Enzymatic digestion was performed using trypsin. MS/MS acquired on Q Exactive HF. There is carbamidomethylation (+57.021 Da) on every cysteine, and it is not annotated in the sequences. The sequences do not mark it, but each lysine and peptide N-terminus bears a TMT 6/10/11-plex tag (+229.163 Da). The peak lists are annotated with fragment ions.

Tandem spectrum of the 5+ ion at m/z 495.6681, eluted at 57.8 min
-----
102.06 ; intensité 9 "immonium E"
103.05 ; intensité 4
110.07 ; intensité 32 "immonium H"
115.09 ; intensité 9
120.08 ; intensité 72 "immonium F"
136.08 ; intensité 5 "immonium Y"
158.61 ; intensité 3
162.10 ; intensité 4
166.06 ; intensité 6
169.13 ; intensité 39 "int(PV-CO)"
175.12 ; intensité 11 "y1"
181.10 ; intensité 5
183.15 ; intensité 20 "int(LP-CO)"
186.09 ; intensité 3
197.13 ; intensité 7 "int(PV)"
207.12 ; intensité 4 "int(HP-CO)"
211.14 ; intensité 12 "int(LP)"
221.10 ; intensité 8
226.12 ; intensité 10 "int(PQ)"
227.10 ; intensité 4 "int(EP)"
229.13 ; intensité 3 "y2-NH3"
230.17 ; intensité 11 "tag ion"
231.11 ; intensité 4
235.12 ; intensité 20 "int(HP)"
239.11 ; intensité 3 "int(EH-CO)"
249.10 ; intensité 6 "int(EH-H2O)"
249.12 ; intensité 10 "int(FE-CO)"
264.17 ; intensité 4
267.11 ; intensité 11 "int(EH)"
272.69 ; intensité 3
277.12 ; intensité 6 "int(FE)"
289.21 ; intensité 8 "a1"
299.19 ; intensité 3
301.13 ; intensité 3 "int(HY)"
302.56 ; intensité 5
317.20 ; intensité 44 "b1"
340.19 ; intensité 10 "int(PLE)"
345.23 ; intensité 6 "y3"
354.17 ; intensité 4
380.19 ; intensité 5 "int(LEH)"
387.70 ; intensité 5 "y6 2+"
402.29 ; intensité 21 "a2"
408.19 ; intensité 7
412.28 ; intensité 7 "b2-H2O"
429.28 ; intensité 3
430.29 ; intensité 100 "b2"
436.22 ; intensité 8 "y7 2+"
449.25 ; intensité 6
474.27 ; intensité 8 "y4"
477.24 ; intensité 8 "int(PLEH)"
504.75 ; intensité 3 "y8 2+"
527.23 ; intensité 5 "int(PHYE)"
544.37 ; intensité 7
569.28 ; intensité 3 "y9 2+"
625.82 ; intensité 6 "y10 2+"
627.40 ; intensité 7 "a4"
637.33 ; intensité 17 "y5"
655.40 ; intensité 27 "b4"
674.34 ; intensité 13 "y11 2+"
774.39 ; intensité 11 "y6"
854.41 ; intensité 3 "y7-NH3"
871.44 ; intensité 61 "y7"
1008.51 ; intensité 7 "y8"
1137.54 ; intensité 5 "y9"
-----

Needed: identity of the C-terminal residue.
Arginine, written R.

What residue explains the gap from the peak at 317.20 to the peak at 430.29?
It works out to 113.09, which fits leucine or isoleucine (L/I) (residue mass 113.08).

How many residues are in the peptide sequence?
Length: 19 residues.

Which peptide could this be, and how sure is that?
SLPQFEPVPLEHPHYEVAR
Estimated confidence: confident, 99%

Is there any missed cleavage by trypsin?
None present.